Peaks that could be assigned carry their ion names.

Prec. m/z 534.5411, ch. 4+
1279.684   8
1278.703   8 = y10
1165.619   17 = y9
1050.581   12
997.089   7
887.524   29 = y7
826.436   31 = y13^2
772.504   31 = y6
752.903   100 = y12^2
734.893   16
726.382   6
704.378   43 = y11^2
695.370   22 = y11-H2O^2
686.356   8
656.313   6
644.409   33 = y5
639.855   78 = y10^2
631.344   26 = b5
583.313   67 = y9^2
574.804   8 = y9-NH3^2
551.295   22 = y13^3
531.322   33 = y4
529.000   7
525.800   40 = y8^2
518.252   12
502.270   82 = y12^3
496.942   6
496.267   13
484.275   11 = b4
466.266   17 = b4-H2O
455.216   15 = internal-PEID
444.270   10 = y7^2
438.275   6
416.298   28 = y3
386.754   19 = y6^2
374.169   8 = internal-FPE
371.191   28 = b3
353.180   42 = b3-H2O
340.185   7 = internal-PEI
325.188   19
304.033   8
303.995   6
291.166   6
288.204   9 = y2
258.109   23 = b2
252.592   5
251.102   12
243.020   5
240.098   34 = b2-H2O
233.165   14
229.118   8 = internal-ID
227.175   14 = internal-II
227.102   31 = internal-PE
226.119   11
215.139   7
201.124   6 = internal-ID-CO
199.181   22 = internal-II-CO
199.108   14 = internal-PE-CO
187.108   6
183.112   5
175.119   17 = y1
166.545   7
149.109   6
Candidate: EQIIFPEIDYDKIDKIR
Assignment confidence: 99%
Mods: none; Formula: C98H155N23O30; Share of listed intensity explained: 82%; Bond coverage: 15 of 16; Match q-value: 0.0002; Source protein: Large ribosomal subunit protein uL5 (rplE, A0A073KYG0); Neutral mass: 2134.135 Da; Order taken from the database: E1-Q2

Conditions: Digestion enzyme: trypsin. The measurements used Q Exactive HF as the mass spectrometer and HCD for fragmentation.